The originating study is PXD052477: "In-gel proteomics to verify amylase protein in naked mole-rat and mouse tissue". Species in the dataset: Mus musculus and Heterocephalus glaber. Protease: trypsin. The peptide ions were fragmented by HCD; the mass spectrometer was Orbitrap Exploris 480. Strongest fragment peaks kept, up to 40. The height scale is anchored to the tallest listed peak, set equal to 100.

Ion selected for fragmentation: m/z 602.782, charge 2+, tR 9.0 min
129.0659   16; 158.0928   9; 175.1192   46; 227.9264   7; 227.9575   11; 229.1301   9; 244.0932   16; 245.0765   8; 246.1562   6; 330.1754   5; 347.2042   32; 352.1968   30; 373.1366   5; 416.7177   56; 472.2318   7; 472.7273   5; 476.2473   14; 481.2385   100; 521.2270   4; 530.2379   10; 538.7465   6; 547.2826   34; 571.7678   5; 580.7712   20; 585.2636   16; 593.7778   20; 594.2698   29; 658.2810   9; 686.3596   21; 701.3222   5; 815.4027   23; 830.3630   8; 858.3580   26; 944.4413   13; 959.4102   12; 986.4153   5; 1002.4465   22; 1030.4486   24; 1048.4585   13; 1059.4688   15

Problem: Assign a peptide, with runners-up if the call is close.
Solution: {"GADEERAETAR": "very high"}

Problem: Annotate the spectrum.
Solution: y1 (175.12) | y2 (246.16) | y3 (347.20) | y4 (476.25) | y5 (547.28) | y6++ (352.20) | y7++ (416.72) | y8++ (481.24) | b2 (129.07) | b3 (244.09) | b4 (373.14) | b6 (658.28) | b8 (858.36) | b9 (959.41) | b10 (1030.45) | y1-NH3 (158.09) | y2-NH3 (229.13) | y3-NH3 (330.18) | y6-NH3 (686.36) | y7-NH3 (815.40) | y8-NH3 (944.44) | y8-H2O++ (472.23) | y8-NH3++ (472.73) | y9-NH3 (1059.47) | y9-NH3++ (530.24) | a8 (830.36) | a10 (1002.45) | p-H2O++ (593.78) | p-NH3++ (594.27) | int. DE (245.08)

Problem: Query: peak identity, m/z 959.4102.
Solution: m/z 959.4102 is assigned as b9, that is, the first 9 residues (GADEERAET), charge 1+.

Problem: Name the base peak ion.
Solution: That peak, m/z 481.2385, is y8++: the last 8 residues (EERAETAR), charge 2+.

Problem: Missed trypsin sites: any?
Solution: 1, after R6.